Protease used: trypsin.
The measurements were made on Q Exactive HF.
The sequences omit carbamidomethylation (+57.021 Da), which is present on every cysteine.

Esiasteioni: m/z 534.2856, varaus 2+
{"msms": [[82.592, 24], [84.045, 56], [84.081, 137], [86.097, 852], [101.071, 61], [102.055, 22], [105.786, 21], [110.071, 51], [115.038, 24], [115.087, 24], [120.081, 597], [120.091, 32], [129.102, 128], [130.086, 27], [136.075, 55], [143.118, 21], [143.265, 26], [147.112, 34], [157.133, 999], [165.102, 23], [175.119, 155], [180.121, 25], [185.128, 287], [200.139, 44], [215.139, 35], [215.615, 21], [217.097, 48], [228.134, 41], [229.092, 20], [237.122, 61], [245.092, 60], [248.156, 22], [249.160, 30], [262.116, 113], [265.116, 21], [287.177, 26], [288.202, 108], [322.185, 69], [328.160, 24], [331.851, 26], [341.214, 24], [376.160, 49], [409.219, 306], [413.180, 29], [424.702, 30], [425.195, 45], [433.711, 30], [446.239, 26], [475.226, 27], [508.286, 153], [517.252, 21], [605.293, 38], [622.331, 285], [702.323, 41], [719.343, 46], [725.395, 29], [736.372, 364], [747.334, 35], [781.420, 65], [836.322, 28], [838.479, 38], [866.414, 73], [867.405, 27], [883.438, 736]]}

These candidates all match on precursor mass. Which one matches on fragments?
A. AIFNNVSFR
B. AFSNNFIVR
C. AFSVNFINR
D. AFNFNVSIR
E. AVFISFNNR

It is A, AIFNNVSFR.

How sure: 99%
Ions assigned: 175.119: y1, 322.185: y2, 409.219: y3, 508.286: y4, 622.331: y5, 736.372: y6, 883.438: y7, 185.128: b2, 446.239: b4, 719.343: y6-NH3, 866.414: y7-NH3, 433.711: y7-NH3++, 157.133: a2, 229.092: int. NN, 262.116: int. FN, 328.160: int. NNV, 376.160: int. FNN, 475.226: int. FNNV, 86.097: immonium L/I, 120.081: immonium F